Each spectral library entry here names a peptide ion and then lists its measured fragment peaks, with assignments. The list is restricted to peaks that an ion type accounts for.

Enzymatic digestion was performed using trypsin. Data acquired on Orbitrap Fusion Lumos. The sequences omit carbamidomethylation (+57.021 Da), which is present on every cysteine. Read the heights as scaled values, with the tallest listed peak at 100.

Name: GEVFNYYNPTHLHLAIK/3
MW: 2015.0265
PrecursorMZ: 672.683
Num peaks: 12
159.076 16 a2
187.071 37 b2
286.140 14 b3
425.182 13 internal FNY
441.177 8 internal NYY
581.375 11 y5
653.862 7 y11^2
831.511 10 y7
1029.613 100 y9
1306.721 13 y11
1469.792 18 y12
1583.833 17 y13
Assignment confidence: 99%